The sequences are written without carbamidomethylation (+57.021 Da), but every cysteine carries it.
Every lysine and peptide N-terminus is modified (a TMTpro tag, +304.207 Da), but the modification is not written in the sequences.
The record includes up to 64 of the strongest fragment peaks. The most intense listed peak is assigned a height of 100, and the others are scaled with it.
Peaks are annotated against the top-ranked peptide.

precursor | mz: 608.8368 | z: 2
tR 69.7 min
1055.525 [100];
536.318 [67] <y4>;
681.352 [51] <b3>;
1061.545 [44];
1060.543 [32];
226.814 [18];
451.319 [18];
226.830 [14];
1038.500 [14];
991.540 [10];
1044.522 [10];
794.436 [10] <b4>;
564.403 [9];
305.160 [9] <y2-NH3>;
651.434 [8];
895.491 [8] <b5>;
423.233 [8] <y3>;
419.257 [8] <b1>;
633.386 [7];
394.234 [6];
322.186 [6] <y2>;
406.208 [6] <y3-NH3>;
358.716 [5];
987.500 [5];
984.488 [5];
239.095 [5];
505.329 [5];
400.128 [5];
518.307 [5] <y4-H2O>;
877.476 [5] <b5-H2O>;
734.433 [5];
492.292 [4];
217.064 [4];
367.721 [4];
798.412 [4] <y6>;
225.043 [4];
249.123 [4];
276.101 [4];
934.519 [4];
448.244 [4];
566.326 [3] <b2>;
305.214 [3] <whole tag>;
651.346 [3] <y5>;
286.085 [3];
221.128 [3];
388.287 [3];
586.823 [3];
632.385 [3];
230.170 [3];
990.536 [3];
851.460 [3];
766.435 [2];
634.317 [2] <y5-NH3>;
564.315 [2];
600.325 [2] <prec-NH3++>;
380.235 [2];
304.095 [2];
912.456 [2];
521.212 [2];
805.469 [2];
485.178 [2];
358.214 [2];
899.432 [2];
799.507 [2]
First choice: NFDITFR - 0.99
Elemental formula: C50[13C]7H86N12[15N]2O15
Bond coverage: 5 of 6
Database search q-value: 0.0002
From protein: Mevalonate kinase (Bd1628, Q6MMK0)
Location: 67-73
Measured neutral mass: 1215.659 Da
Order not shown by the fragments: F6-R7

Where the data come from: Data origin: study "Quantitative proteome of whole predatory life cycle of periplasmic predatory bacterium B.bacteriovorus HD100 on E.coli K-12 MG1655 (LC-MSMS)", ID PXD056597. Organism: Bdellovibrio bacteriovorus HD100. Experimental condition: strain: HD100 and K-12 MG1655; material: cell pellet; genotype: wild type; medium: Ca/HEPES buffer. Protease: trypsin. The instrument was Orbitrap Fusion Lumos.